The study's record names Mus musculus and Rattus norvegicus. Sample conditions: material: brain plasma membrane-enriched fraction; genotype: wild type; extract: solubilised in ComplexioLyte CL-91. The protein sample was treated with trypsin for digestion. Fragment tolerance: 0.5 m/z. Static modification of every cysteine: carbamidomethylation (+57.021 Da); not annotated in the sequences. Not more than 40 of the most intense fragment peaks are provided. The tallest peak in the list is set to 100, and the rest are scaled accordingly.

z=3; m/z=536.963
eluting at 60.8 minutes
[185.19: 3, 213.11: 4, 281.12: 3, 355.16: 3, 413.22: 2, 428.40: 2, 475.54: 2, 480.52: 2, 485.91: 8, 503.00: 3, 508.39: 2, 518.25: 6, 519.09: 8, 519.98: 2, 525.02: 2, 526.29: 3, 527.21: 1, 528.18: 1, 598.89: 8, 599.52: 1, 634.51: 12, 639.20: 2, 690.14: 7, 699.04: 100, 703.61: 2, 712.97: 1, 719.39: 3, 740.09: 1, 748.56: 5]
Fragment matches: a2 at 185.19, b2 at 213.11, b4 at 413.22, b5 at 526.29, y11(2+) at 598.89, y12(2+) at 634.51, y13(2+) at 699.04, y7 at 719.39, y14(2+) at 748.56
Top candidate: IVEAILNHPAFAEGK, probability 0.99
Elemental formula: C74H117N19O21
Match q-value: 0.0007
Residues whose order the peaks leave open: L6-H8, P9-K15